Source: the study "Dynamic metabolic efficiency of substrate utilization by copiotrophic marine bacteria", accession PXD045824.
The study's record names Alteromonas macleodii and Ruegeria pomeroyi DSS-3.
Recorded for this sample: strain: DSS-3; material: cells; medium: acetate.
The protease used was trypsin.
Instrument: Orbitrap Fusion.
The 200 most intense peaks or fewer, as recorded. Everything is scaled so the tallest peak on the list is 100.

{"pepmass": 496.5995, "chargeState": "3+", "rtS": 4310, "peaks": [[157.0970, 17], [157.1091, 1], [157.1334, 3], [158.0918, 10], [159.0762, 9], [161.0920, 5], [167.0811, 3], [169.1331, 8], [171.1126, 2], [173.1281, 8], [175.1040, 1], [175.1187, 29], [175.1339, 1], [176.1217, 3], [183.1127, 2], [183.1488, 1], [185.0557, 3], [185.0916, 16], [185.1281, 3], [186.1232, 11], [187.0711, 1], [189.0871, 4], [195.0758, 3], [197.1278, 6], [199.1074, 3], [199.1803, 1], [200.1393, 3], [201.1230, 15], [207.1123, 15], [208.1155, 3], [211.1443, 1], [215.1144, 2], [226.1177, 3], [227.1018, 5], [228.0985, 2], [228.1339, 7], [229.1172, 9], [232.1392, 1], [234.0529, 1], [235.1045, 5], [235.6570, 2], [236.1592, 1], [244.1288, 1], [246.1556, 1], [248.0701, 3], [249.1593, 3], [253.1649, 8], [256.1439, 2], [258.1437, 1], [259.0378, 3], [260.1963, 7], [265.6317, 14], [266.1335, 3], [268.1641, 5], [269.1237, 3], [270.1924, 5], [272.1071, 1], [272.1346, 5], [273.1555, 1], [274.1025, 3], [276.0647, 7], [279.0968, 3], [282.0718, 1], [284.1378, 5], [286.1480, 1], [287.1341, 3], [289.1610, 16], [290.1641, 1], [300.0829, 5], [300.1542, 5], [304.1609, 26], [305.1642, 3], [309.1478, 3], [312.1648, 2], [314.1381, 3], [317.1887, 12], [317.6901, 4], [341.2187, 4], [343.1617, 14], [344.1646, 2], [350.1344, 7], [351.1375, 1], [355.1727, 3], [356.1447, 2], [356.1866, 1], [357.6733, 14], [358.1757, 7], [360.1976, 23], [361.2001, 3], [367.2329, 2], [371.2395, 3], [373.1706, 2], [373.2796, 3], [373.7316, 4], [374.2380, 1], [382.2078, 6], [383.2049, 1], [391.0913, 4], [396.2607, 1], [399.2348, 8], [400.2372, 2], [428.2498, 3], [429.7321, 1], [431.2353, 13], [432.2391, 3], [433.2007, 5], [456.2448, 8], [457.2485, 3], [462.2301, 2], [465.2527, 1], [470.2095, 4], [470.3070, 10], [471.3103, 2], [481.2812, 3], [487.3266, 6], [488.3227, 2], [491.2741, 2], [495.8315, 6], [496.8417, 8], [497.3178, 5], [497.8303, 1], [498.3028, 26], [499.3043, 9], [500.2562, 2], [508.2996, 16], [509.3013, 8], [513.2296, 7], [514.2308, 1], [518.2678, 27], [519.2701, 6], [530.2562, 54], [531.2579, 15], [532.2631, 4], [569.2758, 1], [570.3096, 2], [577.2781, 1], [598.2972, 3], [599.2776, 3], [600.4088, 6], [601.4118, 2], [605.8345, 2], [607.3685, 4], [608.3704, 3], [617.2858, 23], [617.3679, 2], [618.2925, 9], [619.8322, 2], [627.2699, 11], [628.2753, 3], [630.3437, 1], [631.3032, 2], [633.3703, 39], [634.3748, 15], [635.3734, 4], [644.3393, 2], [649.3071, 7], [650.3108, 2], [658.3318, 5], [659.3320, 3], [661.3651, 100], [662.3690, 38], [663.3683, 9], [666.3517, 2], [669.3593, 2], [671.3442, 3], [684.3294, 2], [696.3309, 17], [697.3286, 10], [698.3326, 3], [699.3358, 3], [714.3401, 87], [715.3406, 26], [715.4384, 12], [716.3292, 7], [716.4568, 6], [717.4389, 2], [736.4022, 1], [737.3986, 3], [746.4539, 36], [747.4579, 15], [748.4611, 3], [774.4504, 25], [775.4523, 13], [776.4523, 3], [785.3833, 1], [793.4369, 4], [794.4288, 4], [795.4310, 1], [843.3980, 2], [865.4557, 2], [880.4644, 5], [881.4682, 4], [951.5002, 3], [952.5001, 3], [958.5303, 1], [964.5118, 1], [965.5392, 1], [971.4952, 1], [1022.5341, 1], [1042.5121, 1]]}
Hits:
  LREVYIPSPEER	firm, 99%
Modifications: none
Elemental formula: C66H106N18O21
Calculated mass: 1486.7780 Da
Mass error: -0.9 ppm
Bond coverage: 10 of 11
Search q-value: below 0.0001
Species: Ruegeria pomeroyi
Stretches of unproven order: L1-R2
Matched peaks: 157.10 PS-CO internal, 157.11 y1-H2O, 158.09 y1-NH3, 167.08 PS-H2O internal, 175.12 y1, 176.12 y1 isotope, 183.15 IP-CO internal, 185.09 PS internal, 199.11 PE-CO internal, 201.12 EV-CO internal, 211.14 IP internal, 227.10 PE internal, 229.12 EV internal, 253.16 b2-NH3, 265.63 y4++, 266.13 y4++ isotope, 270.19 b2, 286.15 y2-H2O, 287.13 y2-NH3, 304.16 y2, 305.16 y2 isotope, 309.15 y5++, 356.14 PEE internal, 357.67 y6++, 358.18 y6++ isotope, 371.24 a3, 382.21 b3-NH3, 399.23 b3, 400.24 b3 isotope, 433.20 y3, 470.31 a4, 471.31 a4 isotope, 481.28 b4-NH3, 498.30 b4, 499.30 b4 isotope, 513.23 y4-NH3, 514.23 y4-NH3 isotope, 530.26 y4, 531.26 y4 isotope, 532.26 y4 2nd isotope, 599.28 y5-H2O, 617.29 y5, 618.29 y5 isotope, 633.37 a5, 634.37 a5 isotope, 635.37 a5 2nd isotope, 644.34 b5-NH3, 661.37 b5, 662.37 b5 isotope, 663.37 b5 2nd isotope, 696.33 y6-H2O, 697.33 y6-H2O isotope, 698.33 y6-H2O 2nd isotope, 714.34 y6, 715.34 y6 isotope, 746.45 a6, 747.46 a6 isotope, 748.46 a6 2nd isotope, 774.45 b6, 775.45 b6 isotope, 776.45 b6 2nd isotope, 958.53 b8
Likely co-fragmented peptide: DC[+57.0215]DINLIK (2+), giving 260.20 y2, 276.06 b2, 373.28 y3, 391.09 b3, 487.33 y4, 600.41 y5, 715.44 y6